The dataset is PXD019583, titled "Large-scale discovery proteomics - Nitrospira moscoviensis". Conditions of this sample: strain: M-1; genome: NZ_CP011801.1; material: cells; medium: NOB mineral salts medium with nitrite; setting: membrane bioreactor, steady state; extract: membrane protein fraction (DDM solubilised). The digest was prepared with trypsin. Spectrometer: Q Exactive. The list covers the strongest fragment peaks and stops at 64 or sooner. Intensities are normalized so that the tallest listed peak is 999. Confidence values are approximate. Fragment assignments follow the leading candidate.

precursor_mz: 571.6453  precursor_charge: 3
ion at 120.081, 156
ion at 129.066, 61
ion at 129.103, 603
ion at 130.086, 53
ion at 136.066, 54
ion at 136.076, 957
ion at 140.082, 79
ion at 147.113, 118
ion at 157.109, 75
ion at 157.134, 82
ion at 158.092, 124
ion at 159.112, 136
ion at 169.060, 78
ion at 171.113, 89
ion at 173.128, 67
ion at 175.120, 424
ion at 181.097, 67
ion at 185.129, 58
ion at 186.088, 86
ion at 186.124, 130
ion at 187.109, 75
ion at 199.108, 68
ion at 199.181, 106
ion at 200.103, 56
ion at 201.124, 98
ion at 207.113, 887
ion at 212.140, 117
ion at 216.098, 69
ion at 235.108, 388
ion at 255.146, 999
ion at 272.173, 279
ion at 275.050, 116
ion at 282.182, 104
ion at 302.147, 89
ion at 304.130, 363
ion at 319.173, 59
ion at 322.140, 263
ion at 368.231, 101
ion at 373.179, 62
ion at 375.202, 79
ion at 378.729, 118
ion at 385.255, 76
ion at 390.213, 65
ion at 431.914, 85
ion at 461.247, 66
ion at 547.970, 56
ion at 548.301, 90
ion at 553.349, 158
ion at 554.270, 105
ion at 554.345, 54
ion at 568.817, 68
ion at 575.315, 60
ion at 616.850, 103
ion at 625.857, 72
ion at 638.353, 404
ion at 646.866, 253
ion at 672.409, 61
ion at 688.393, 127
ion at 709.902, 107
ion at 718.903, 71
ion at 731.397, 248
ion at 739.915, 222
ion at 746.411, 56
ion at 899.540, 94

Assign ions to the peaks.
255.15 = y_2-NH3, 136.08 = immonium Y, 207.11 = a_2, 175.12 = y_1, 638.35 = y_11-NH3^2, 235.11 = b_2, 304.13 = b_3-H2O, 272.17 = y_2, 322.14 = b_3, 646.87 = y_11^2, 739.92 = y_13^2, 159.11 = internal SV-CO, 158.09 = y_1-NH3, 378.73 = y_6^2, 368.23 = y_3-NH3, 548.30 = y_14^3 M+1, 385.26 = y_3, 187.11 = internal SV, 157.11 = y_1-H2O, 216.10 = internal NT, 547.97 = y_14^3

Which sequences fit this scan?
- AYSVPGRPENTRLPR (prob. 0.99)